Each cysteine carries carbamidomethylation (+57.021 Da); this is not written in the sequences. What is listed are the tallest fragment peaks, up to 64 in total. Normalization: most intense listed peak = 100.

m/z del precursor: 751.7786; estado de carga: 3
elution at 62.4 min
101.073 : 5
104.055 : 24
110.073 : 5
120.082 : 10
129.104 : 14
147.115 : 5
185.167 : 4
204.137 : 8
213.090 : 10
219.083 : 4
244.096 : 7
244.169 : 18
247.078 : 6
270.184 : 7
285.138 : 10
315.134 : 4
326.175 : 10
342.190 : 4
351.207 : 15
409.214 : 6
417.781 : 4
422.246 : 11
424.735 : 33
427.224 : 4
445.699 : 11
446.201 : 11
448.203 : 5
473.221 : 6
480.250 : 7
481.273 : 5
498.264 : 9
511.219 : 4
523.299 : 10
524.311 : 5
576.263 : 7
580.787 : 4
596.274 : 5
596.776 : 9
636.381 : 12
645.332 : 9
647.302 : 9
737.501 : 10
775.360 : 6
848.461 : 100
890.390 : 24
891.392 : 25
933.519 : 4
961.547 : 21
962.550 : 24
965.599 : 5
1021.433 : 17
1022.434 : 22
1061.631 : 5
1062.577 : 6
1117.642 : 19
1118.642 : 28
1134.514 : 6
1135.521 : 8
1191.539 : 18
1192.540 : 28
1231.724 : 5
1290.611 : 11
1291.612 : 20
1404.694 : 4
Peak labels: y1 (147.115) | y2 (244.169) | y8 (933.519) | b7 (737.501) | b8^2 (417.781) | b9 (965.599) | y1-H2O (129.104) | immonium M (104.055)
Interpretation: SLKPVLVPMLIEANEIYVPK [0.90]
Monoisotopic mass: 2252.2854 Da
Cleavages seen: 6 of 19
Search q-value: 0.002
Order not shown by the fragments: S1-V7, L10-E12, A13-V18
Likely interfering peptide: FHYGAAQDMLGVIPDLTAFGK, 3+, precursor 751.06. Ions: y2 (204.137) | b2 (285.138) | y3 (351.207) | y4 (422.246) | b3 (448.203) | b5 (576.263) | y6 (636.381) | b6 (647.302) | b7 (775.360) | y8 (848.461) | b8 (890.390) | y9 (961.547) | b9 (1021.433) | y11 (1117.642) | b10 (1134.514) | b11 (1191.539) | b12 (1290.611)

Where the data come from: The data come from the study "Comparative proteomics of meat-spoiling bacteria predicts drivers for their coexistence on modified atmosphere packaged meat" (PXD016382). Proteins were digested with trypsin. Peptides were fragmented with HCD and the spectra were recorded on Q Exactive HF-X.